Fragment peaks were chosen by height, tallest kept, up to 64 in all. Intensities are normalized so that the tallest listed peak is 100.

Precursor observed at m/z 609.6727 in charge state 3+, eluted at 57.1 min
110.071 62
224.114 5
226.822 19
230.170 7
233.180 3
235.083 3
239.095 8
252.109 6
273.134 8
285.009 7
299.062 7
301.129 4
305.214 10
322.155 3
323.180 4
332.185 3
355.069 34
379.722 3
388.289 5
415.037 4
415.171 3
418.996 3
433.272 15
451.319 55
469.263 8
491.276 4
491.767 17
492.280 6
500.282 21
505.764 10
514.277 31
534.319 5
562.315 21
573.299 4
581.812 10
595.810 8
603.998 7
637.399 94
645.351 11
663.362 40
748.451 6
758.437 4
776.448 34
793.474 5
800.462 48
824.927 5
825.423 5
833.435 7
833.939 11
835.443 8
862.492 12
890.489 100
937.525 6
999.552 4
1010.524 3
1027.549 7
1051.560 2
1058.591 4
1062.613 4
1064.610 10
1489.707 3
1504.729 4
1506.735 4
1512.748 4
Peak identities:
451.319,y(1) +K[+304.2071]
637.399,y(2) +W
800.462,y(3) +Y
937.525,y(4) +H
469.263,y(4)²⁺
1051.560,y(5) +N
433.272,b(1) +[+304.2071]-Q
562.315,b(2) +E
663.362,b(3) +T
776.448,b(4) +L
890.489,b(5) +N
1027.549,b(6) +H
514.277,b(6)²⁺
595.810,b(7)²⁺ +Y
645.351,b(3)-H2O
758.437,b(4)-H2O
1010.524,b(6)-NH3
505.764,b(6)-NH3²⁺
534.319,a(2)
748.451,a(4)
862.492,a(5)
999.552,a(6)
603.998,precursor-NH3³⁺
224.114,internal-NH-CO
252.109,internal-NH
273.134,internal-HY-CO
301.129,internal-HY
415.171,internal-NHY
110.071,H immonium
305.214,cleaved tag
Top hit: [+304.2071]-QETLNHYWK[+304.2071]
Certainty: secure, 99%
PTMs: a TMTpro tag on the N-terminus and a TMTpro tag on K9
Formula: C72[13C]14H129N17[15N]4O22
Precursor error: -0.5 ppm
Protein match: Succinylglutamic semialdehyde dehydrogenase (astD, Q6MRF6)
Protein positions: 244-252
Protein's organism: Bdellovibrio bacteriovorus
Order not shown by the fragments: none

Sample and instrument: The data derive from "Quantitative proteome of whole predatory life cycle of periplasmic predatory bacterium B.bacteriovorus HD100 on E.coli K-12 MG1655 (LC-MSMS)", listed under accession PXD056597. Sample species: Bdellovibrio bacteriovorus HD100. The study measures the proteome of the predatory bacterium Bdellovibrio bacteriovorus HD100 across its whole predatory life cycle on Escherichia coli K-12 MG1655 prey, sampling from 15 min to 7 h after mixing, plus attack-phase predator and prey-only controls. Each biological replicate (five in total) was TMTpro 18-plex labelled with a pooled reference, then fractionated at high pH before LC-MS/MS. Digestion of the proteins employed trypsin. The experiment used Orbitrap Fusion Lumos as its mass spectrometer.